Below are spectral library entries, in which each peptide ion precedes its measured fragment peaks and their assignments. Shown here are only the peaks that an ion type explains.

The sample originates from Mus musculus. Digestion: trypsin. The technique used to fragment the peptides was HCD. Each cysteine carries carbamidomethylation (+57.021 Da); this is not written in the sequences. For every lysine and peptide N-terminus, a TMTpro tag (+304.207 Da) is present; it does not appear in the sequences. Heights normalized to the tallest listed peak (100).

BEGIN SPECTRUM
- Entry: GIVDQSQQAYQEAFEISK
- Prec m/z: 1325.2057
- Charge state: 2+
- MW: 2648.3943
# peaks
305.21[17] = intact tag
362.24[37] = b1
447.33[21] = a2
451.32[50] = y1
475.32[53] = b2
538.35[96] = y2
574.39[48] = b3
651.44[51] = y3
689.42[100] = b4
780.48[38] = y4
817.47[41] = b5
904.51[26] = b6
927.55[40] = y5
998.58[41] = y6
1032.57[26] = b7
1127.63[24] = y7
1160.62[42] = b8
1231.66[44] = b9
1255.69[20] = y8
1256.69[22] = y8+i
1316.70[18] = p-NH3^2
1317.20[38] = p-NH3^2+i
1394.73[26] = b10
1395.73[28] = b10+i
1418.75[19] = y9
1419.76[28] = y9+i
1489.79[13] = y10
1522.79[18] = b11
1523.79[22] = b11+i
1651.83[17] = b12
1652.83[30] = b12+i
1722.86[12] = b13
END SPECTRUM
ID confidence: near certain, 99%

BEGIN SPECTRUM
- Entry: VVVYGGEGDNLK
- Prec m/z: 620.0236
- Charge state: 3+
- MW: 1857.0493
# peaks
136.08[42] = imm. Y
187.07[10] = GE internal
221.09[5] = YG internal
244.09[9] = GGE internal
278.11[5] = YGG internal
287.10[4] = GDN internal
305.21[8] = intact tag
376.29[5] = a1
404.28[21] = b1
407.16[4] = YGGE internal
416.14[5] = EGDN internal
451.32[100] = y1
503.35[38] = b2
564.40[25] = y2
574.43[3] = a3
602.42[72] = b3
661.42[7] = y3-NH3
678.45[13] = y3
737.49[4] = a4
765.48[30] = b4
776.45[4] = y4-NH3
793.47[6] = y4
822.50[17] = b5
833.47[11] = y5-NH3
850.50[10] = y5
879.53[17] = b6
1008.57[10] = b7
1180.62[4] = b9
1294.66[3] = b10
END SPECTRUM
ID confidence: near certain, 99%